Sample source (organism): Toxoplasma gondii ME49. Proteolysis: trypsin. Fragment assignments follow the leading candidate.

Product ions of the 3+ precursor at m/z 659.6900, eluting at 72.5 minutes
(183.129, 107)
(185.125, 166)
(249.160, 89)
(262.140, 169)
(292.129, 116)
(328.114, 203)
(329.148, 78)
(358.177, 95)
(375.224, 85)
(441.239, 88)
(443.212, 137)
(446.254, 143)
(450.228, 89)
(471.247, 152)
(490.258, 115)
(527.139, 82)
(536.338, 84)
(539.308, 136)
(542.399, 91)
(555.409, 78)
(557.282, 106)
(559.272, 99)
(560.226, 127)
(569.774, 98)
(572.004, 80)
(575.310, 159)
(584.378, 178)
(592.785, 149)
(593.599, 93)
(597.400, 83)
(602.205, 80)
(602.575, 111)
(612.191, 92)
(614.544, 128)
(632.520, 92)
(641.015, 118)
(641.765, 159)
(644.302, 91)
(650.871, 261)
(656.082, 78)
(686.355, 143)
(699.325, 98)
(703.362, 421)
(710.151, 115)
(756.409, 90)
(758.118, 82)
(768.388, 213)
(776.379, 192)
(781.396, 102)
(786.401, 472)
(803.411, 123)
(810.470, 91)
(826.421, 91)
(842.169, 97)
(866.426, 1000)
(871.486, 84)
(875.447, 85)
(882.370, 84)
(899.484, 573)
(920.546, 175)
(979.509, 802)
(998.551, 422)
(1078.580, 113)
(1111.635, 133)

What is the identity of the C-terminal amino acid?
K, lysine.

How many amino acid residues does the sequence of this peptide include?
It has 17 residues.

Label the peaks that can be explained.
262.140 -> y2 +DK | 375.224 -> y3 +I | 703.362 -> y6 +QEA | 866.426 -> y7 +Y | 979.509 -> y8 +L | 490.258 -> y8(2+) | 1078.580 -> y9 +V | 786.401 -> b7 | 899.484 -> b8 +L | 998.551 -> b9 +V | 1111.635 -> b10 +L | 768.388 -> b7-H2O | 441.239 -> b8-H2O(2+) | 871.486 -> a8 | 292.129 -> internal YQ | 329.148 -> internal QEA

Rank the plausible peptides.
NKDIIDSLVLYQEAIDK 0.99

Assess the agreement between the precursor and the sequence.
The error is +0.8 ppm, given a calculated m/z of 659.6895.

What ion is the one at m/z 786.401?
The annotation at m/z 786.401 is b7, which stands for the first 7 residues (NKDIIDS), charge 1+.